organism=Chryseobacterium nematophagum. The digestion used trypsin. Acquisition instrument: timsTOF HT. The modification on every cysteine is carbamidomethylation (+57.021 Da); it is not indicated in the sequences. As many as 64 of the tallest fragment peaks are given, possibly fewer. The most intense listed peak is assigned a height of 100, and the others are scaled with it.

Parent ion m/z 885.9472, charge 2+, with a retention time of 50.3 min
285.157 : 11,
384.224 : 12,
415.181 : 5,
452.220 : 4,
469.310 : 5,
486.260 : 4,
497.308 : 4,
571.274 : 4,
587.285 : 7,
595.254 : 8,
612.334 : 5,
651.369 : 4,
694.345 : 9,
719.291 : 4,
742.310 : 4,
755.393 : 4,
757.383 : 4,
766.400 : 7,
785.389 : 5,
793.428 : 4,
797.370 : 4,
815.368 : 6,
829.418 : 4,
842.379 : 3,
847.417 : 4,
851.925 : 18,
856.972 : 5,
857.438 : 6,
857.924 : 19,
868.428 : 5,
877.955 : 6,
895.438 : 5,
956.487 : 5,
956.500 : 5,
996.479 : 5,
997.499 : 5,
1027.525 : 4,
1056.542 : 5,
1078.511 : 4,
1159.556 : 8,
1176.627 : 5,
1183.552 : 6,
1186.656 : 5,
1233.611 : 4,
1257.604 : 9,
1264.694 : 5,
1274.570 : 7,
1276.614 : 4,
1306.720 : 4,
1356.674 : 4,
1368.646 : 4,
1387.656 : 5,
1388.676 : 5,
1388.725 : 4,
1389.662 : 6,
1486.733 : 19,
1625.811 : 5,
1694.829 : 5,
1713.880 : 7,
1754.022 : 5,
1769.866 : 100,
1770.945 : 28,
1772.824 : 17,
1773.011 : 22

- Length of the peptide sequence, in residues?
  The peptide is 15 residues long.

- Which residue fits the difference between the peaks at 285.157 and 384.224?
  The gap comes to 99.067. The residue that fits is valine (V), residue mass 99.068.

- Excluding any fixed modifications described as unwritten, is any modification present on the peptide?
  Modifications to report: none.

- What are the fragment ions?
  1486.733: y12
384.224: b4
285.157: b3
694.345: y11++
1159.556: y9
1274.570: y10
766.400: y6
996.479: y8
612.334: b6
895.438: y7
469.310: a5
1387.656: y11
757.383: b7-H2O
571.274: y9-H2O++
497.308: b5
651.369: y5
1233.611: b11

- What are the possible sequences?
  - NGIVLDYTEDIVEYK: almost certain, 99%
Likely co-fragmented peptide: DLGEVTEAYVEIYNR/2 at m/z 885.93, with b4 415.181, y7 956.487, y8 1027.525, y10 1257.604, y11 1356.674